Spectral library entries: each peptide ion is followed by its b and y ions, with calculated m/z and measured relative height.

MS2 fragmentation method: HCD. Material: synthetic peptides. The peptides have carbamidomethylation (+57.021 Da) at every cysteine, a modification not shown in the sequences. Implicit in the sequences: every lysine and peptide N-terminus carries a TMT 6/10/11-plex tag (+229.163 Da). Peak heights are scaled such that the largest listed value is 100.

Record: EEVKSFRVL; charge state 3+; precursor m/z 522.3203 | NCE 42
132.102,15 y1
231.170,19 y2
359.213,35 b1
387.271,9 y3
472.794,100 b4(2+)
488.255,62 b2
489.819,8 y6(2+)
516.310,95 b5(2+)
534.340,10 y4
539.353,25 y7(2+)
587.324,22 b3
589.845,53 b6(2+)
603.874,29 y8(2+)
621.372,21 y5
978.630,5 y6
1178.682,11 b6

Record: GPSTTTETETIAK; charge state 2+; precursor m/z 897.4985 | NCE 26
287.192,55 b1
376.276,98 y1
447.313,100 y2
471.276,12 b3
560.397,25 y3
572.324,28 b4
661.445,48 y4
673.372,22 b5
754.406,32 y12(2+)
774.419,13 b6
790.487,12 y5
891.535,40 y6
903.462,36 b7
1004.510,8 b8
1020.577,11 y7
1121.625,13 y8
1133.552,19 b9
1222.673,11 y9
1234.600,10 b10
1347.684,12 b11
1418.721,12 b12

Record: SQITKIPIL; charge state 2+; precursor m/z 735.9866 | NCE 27
317.202,5 b1
342.239,12 y3
445.261,5 b2
455.323,2 y4
508.829,14 b5(2+)
558.345,7 b3
565.371,100 b6(2+)
613.897,4 b7(2+)
659.393,2 b4
670.439,57 b8(2+)
812.581,2 y5
913.628,4 y6
1016.650,2 b5
1026.712,2 y7
1129.734,8 b6

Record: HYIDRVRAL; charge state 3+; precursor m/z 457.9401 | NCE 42
132.102,8 y1
184.118,17 b1(2+)
203.139,3 y2
265.650,3 b2(2+)
307.708,11 y5(2+)
359.240,6 y3
365.222,2 y6(2+)
367.229,100 b1
379.705,2 b4(2+)
421.764,1 y7(2+)
457.756,7 b5(2+)
458.309,9 y4
503.296,8 y8(2+)
530.292,33 b2
614.410,5 y5
643.377,2 b3
729.437,1 y6
758.403,7 b4

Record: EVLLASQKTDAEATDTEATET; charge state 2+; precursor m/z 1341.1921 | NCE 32
359.213,31 b1
458.281,42 b2
571.365,59 b3
684.449,47 b4
755.486,35 b5
772.458,100 b10(2+)
807.977,15 b11(2+)
842.518,10 b6
872.498,47 b12(2+)
908.017,31 b13(2+)
958.541,27 b14(2+)
1016.054,79 b15(2+)
1066.578,15 b16(2+)
1131.099,59 b17(2+)
1217.142,22 b19(2+)
1281.663,29 b20(2+)

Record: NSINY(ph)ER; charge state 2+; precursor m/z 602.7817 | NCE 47
175.119,100 y1
304.162,9 y2
344.213,33 b1
431.245,44 b2
544.329,18 b3
547.191,5 y3
658.372,30 b4
661.234,6 y4
774.318,4 y5
861.350,6 y6

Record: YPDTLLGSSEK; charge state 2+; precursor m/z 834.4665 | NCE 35
376.276,35 y1
393.234,100 b1
490.286,2 b2
505.318,9 y2
592.350,13 y3
605.313,36 b3
638.353,1 y10(2+)
679.382,11 y4
706.361,10 b4
736.404,32 y5
819.445,10 b5
849.488,17 y6
932.529,5 b6
962.572,5 y7
989.551,2 b7
1063.620,13 y8
1076.583,2 b8
1178.647,2 y9
1275.699,22 y10
1292.657,1 b10